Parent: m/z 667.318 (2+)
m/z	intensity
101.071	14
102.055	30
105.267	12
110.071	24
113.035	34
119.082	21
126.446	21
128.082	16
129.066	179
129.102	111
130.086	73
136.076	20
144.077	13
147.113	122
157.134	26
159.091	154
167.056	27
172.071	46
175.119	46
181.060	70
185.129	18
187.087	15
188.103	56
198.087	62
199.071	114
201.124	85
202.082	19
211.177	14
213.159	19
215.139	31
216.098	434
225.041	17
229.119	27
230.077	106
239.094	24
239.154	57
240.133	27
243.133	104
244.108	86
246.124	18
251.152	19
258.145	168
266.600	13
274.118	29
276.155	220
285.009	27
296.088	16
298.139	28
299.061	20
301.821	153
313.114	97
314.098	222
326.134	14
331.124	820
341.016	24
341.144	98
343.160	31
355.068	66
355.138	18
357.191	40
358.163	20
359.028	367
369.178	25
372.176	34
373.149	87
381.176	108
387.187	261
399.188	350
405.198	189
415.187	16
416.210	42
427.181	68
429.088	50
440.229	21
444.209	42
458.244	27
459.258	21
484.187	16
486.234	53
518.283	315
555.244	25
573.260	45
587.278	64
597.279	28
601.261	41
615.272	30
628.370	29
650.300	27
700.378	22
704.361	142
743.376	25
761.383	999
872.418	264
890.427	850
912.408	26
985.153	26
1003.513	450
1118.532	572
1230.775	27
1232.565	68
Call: TNDLEGWLEEK, probability 0.99
Modified residues: none
Molecular formula: C58H88N14O22
Bond coverage: 9 of 10
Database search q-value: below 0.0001
From protein: ARP5 protein (SMACR_00961, A0A8S8ZTG8)
Residues: 467-477
Species: Sordaria macrospora
Precursor neutral mass: 1332.621 Da
Residues whose order the peaks leave open: T1-N2
Assigned peaks:
102.055 imm E
129.102 y1-H2O+
130.086 y1-NH3+
147.113 y1+
159.091 imm W
188.103 a2+
198.087 b2-H2O+
199.071 b2-NH3+
201.124 int(DL-CO)
202.082 int(ND-CO)
215.139 int(LE-CO)
216.098 b2+
229.119 int(DL)
230.077 int(ND)
243.133 int(LE)
244.108 int(GW)
258.145 y2-H2O+
276.155 y2+
313.114 b3-H2O+
314.098 b3-NH3+
331.124 b3+
343.160 int(NDL)
355.138 int(EGW-H2O)
357.191 int(GWL)
358.163 int(DLE)
372.176 int(LEE)
373.149 int(EGW)
387.187 y3-H2O+
405.198 y3+
427.181 b4-NH3+
444.209 b4+
486.234 int(LEGW)
518.283 y4+
555.244 b5-H2O+
704.361 y5+
743.376 y6-H2O+
761.383 y6+
872.418 y7-H2O+
890.427 y7+
912.408 b8-NH3+
1003.513 y8+
1118.532 y9+

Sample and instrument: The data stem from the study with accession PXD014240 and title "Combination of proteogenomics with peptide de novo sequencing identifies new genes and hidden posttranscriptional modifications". The sample under study is from Sordaria macrospora. Recorded for this sample: strain: R19027 (wild type); genotype: wild type; genome: PRJNA391581; material: mycelium; time: 7 days; medium: BMM liquid medium; method: trypsin digestion, pH 8. Digestion was done with trypsin.